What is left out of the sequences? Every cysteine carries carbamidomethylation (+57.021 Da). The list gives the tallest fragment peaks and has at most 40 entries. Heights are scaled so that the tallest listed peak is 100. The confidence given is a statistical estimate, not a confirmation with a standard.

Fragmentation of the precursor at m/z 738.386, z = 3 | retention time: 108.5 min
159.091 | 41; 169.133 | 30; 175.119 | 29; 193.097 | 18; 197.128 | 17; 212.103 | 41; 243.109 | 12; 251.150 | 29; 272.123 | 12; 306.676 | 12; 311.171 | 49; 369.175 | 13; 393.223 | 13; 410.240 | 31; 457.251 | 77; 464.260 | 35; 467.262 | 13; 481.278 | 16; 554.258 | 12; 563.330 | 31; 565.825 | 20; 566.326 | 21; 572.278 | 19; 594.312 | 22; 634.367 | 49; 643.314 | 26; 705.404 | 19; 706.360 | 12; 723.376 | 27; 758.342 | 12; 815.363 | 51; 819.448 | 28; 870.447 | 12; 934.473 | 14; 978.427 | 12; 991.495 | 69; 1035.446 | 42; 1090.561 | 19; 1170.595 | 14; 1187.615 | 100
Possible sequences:
1. GVPNVVANQFPVGDNAAVAFAR (prob. 99%)
Elemental formula: C99H153N29O29; Calculated monoisotopic mass: 2212.1389 Da; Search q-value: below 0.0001; Protein match: Uncharacterized protein (SPOA0123, Q5LLA3); Stretches of unproven order: G1-V5, A7-F10, F20-A21
Assigned peaks: 1187.615 -> y12, 991.495 -> y10, 311.171 -> VPN internal, 634.367 -> y6, 212.103 -> PN internal, 464.260 -> y4, 563.330 -> y5, 410.240 -> VPNV internal, 169.133 -> VP-CO internal, 175.119 -> y1, 819.448 -> y8, 594.312 -> y12++, 566.326 -> b6, 1090.561 -> y11, 705.404 -> y7, 197.128 -> VP internal, 481.278 -> PNVVA internal, 934.473 -> y9, 1170.595 -> y12-NH3, 467.262 -> b5, 369.175 -> PVGD internal, 393.223 -> y3, 554.258 -> PVGDNA internal, 243.109 -> NQ internal, 272.123 -> VGD internal

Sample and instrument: Species listed for the study: Alteromonas macleodii and Ruegeria pomeroyi DSS-3. Digestion was done with trypsin. The measurements were made on Orbitrap Fusion.